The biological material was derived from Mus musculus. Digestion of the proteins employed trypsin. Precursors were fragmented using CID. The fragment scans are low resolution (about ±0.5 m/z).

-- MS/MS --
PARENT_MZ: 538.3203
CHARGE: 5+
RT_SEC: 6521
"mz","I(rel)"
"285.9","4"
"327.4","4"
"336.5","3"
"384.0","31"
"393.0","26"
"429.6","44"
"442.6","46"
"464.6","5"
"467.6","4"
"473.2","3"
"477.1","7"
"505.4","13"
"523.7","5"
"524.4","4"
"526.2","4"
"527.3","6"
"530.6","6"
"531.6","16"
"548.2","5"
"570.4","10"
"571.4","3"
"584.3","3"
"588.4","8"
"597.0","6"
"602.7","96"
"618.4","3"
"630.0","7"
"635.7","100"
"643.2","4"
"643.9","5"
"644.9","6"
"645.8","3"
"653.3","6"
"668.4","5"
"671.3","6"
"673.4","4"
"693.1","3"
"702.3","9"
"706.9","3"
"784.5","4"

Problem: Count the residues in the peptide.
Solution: Residue count: 18.

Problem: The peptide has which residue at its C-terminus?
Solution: K (lysine).

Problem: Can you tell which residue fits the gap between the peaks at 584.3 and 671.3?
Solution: For a gap of 87.0, the match is serine (S), with residue mass 87.0.

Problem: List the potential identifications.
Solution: (+229.16)-SPVASIVYELNPNFK(+229.16)PPK(+229.16)
Estimated probability: 99%

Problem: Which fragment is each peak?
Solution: y12(3+) or b10-18(2+) 635.7 | y11(3+) 602.7 | b6(2+) 393.0 | y9(3+) 505.4 | y3 570.4 | y14(3+) or b11(2+) 702.3 | b5-18 653.3 | b5 671.3 | b6 784.5 | b4 584.3 | y3 isotope 571.4

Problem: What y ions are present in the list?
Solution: y3, y9 and y11.

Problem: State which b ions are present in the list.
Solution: b4, b5 and b6.